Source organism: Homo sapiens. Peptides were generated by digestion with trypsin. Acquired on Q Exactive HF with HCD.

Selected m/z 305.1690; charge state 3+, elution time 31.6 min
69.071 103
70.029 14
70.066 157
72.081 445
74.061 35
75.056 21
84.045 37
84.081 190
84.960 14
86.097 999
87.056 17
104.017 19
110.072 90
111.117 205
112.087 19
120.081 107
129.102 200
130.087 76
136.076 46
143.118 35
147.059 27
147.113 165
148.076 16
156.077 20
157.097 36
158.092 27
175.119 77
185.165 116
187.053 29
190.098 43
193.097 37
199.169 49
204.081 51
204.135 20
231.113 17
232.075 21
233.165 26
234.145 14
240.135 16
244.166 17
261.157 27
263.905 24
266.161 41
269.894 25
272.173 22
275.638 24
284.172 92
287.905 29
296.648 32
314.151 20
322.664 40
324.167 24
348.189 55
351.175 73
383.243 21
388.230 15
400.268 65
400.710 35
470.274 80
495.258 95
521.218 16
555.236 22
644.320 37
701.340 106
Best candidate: IVGC[+71.0371]SVHK (prob. 90%)
Calculated mass: 912.4851 Da
Precursor mass error: +0.1 ppm
Intensity explained: 64%
Backbone bonds with an ion: 7 of 7
Precursor neutral mass: 912.485 Da
Annotation: imm V at 72.081; y1²⁺ at 74.061; imm K-NH3 at 84.081; imm L/I at 86.097; imm H at 110.072; y1-H2O at 129.102; y1-NH3 at 130.087; y1 at 147.113; internal VG at 157.097; a2 at 185.165; internal GC[+71.0371]-CO at 204.081; internal GC[+71.0371] at 232.075; y2-H2O at 266.161; y2 at 284.172; y5-NH3²⁺ at 314.151; y5²⁺ at 322.664; internal SVH at 324.167; y6²⁺ at 351.175; y3 at 383.243; y7²⁺ at 400.710; y4 at 470.274; y5 at 644.320; y6 at 701.340